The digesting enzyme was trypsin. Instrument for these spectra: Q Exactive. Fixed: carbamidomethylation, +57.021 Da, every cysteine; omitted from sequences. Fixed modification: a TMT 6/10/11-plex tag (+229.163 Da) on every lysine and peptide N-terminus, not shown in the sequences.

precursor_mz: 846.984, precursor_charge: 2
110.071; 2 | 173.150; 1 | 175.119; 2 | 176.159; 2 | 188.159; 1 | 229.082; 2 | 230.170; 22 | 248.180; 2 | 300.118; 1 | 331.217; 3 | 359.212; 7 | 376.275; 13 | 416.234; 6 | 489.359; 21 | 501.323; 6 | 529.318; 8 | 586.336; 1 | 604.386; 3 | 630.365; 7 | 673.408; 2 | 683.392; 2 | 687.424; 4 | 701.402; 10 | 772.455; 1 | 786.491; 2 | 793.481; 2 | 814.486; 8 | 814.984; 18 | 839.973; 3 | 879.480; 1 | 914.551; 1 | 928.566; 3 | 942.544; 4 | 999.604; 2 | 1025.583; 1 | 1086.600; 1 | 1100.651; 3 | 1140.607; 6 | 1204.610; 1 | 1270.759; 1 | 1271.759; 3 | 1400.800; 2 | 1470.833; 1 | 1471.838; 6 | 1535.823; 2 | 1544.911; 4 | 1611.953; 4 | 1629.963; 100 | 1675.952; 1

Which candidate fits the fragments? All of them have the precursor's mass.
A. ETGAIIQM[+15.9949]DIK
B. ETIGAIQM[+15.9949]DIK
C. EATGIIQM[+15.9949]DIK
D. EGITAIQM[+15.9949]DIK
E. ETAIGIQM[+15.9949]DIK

(D)
Totals of matched b and y ions: 9 for A, 10 for B, 9 for C, 12 for D and 9 for E.

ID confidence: 99%
Assignments: [(230.170, "intact tag"), (489.359, "y2"), (814.984, "prec-CH4SO 2+"), (376.275, "y1"), (701.402, "b5"), (814.486, "b6"), (529.318, "b3"), (630.365, "b4"), (359.212, "b1"), (1140.607, "b9-CH4SO"), (501.323, "a3"), (416.234, "b2"), (687.424, "y4-CH4SO"), (942.544, "b7"), (604.386, "y3"), (1100.651, "y8-CH4SO"), (331.217, "a1"), (928.566, "y6-CH4SO"), (786.491, "a6"), (999.604, "y7-CH4SO"), (673.408, "a5"), (683.392, "b5-H2O"), (1204.610, "b9"), (914.551, "a7"), (1270.759, "y10-CH4SO"), (879.480, "y5"), (1025.583, "b8-CH4SO")]